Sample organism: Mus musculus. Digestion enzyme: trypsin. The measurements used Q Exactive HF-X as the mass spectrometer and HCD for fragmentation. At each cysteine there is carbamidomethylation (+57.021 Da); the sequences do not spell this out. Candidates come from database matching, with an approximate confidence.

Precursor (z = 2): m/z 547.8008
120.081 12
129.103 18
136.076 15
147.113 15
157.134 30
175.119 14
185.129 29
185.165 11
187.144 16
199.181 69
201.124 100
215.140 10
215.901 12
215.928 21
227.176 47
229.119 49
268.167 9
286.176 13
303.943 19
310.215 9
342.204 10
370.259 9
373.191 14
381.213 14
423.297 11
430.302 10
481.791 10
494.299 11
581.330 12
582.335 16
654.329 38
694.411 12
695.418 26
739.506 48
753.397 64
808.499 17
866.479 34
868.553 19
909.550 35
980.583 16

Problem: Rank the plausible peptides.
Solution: DLIVCLFSK (confidence 99%)

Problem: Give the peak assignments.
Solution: a2+ 201.124, y6+ 753.397, b2+ 229.119, y5+ 654.329, y7+ 866.479, y1-H2O+ 129.103, y1+ 147.113, y3+ 381.213, internal IVC 373.191, Imm-F 120.081, y4+ 494.299, b3+ 342.204

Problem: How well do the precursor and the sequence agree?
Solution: Against the calculated m/z of 547.7994, the error is +2.6 ppm.